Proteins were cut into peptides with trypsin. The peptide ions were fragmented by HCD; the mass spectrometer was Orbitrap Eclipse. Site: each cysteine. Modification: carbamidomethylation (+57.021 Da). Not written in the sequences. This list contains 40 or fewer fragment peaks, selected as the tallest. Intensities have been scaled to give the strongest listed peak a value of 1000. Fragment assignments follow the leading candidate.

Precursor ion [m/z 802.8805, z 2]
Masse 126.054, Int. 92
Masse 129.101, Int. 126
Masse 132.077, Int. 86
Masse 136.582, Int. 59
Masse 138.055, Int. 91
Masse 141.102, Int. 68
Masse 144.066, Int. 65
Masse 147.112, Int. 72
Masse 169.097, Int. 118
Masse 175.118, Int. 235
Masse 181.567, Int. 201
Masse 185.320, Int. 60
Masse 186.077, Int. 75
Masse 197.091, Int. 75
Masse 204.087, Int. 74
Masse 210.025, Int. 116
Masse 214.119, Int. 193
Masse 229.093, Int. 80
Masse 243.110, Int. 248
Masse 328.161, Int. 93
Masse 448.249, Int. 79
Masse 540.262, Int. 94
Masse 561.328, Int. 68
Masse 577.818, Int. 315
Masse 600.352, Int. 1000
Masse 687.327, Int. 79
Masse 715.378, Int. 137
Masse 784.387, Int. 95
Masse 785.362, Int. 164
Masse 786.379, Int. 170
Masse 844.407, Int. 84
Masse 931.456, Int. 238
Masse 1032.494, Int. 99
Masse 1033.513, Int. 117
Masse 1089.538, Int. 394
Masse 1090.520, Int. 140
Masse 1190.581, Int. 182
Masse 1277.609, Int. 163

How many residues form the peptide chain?
The peptide is 15 residues long.

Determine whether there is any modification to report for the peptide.
No modifications to list.

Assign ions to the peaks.
y1+ = 175.118, y5+ = 600.352, y6+ = 715.378, y7+ = 844.407, y8+ = 931.456, y9+ = 1032.494, y10+ = 1089.538, y11+ = 1190.581, y12+ = 1277.609, b2+ = 214.119, b3+ = 328.161, y13-H2O++ = 687.327, b2-NH3+ = 197.091, int(NN) = 229.093

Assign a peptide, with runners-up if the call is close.
VNNSTGTSEDPSLQR
P(correct): 0.99

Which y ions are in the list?
y1, y5, y6, y7, y8, y9, y10, y11 and y12.

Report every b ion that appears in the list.
b2 and b3.